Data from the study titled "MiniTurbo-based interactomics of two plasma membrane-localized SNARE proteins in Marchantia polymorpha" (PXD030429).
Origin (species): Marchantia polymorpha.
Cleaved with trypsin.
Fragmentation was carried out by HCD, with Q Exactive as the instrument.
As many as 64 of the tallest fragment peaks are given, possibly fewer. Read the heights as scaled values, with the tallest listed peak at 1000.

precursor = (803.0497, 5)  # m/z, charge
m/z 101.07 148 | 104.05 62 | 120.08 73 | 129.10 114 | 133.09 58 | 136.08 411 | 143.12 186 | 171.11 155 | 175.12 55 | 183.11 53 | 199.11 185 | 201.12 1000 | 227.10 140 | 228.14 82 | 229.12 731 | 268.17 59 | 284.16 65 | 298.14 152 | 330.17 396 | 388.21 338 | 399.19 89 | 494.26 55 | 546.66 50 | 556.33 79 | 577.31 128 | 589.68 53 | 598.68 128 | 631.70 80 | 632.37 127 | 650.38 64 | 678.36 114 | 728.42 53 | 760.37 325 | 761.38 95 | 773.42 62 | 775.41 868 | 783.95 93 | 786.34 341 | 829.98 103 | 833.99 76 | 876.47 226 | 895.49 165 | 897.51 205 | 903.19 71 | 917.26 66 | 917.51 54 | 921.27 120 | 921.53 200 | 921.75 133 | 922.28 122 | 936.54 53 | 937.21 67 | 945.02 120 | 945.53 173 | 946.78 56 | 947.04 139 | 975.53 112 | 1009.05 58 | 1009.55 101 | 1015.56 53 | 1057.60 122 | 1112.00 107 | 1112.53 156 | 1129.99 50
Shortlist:
- DITPEATLPLLHKQAPGIVQVMLNKSLQVTPTAMLSR: 90%
PTMs: none
Molecular formula: C178H304N48O52S2
Monoisotopic mass: 4010.2061 Da
Precursor error: +1.5 ppm
Backbone bonds with an ion: 13 of 36
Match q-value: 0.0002
Peak labels: 175.12: y1, 577.31: y5, 678.36: y6, 775.41: y7, 388.21: y7++, 876.47: y8, 975.53: y9, 773.42: y14++, 895.49: y16++, 945.02: y17++, 1009.05: y18++, 1057.60: y29+++, 229.12: b2, 330.17: b3, 201.12: a2, 143.12: internal GI-CO, 171.11: internal GI, 199.11: internal TP, 227.10: internal PE, 228.14: internal VQ, 268.17: internal PGI, 298.14: internal PEA, 399.19: internal TPEA, 101.07: Q immonium, 104.05: M immonium, 945.53: y17++ iso1, 1009.55: y18++ iso1